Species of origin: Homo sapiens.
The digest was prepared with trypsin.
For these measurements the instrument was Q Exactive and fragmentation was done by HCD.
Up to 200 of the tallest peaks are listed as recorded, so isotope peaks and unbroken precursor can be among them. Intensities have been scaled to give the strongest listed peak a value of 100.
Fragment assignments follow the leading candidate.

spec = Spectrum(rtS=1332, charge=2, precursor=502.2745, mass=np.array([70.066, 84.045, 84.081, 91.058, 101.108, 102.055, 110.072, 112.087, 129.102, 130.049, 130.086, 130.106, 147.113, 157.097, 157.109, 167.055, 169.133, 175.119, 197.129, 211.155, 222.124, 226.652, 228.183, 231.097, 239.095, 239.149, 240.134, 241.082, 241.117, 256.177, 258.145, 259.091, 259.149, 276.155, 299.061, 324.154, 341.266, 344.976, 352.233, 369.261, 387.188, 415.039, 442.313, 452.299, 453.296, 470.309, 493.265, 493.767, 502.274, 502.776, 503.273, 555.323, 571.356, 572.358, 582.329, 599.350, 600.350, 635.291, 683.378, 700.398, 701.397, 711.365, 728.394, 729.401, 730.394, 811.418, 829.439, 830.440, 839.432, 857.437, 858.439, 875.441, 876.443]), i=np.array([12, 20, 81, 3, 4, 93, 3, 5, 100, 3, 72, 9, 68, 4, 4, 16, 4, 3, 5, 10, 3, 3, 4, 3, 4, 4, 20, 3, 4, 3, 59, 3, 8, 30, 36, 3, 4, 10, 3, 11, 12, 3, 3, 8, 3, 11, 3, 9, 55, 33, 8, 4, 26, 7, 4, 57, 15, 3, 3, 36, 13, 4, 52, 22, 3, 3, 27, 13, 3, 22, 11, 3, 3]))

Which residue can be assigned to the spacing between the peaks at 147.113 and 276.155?
Gap 129.042: glutamate (E), residue mass 129.043.

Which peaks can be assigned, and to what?
* 84.045 = immonium E-H2O
* 84.081 = immonium K-NH3
* 101.108 = immonium K
* 102.055 = immonium E
* 112.087 = immonium R-NH3
* 129.102 = y1-H2O
* 130.086 = y1-NH3
* 130.106 = y1-H2O 13C
* 147.113 = y1
* 226.652 = b4-H2O²⁺
* 228.183 = a2
* 231.097 = internal TE
* 239.149 = b2-NH3
* 241.082 = internal EE-H2O
* 256.177 = b2
* 258.145 = y2-H2O
* 259.091 = internal EE
* 259.149 = y2-H2O 13C
* 276.155 = y2
* 341.266 = a3
* 352.233 = b3-NH3
* 369.261 = b3
* 387.188 = y3-H2O
* 442.313 = a4
* 452.299 = b4-H2O
* 470.309 = b4
* 493.265 = p-H2O²⁺
* 502.274 = p²⁺
* 502.776 = p²⁺ 13C
* 503.273 = p²⁺ 13C2
* 571.356 = a5
* 572.358 = a5 13C
* 582.329 = b5-NH3
* 599.350 = b5
* 600.350 = b5 13C
* 635.291 = y5
* 700.398 = a6
* 701.397 = a6 13C
* 711.365 = b6-NH3
* 728.394 = b6
* 729.401 = b6 13C
* 829.439 = a7
* 830.440 = a7 13C
* 839.432 = b7-H2O
* 857.437 = b7
* 858.439 = b7 13C

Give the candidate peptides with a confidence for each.
RVITEEEK
Match probability: 0.99

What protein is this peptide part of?
Large ribosomal subunit protein eL13 (RPL13, P26373), residues 167 to 174.

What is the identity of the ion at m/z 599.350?
m/z 599.350 corresponds to b5, i.e. the first 5 residues (RVITE), charge 1+.

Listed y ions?
y1, y2 and y5.

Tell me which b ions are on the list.
b2, b3, b4, b5, b6 and b7.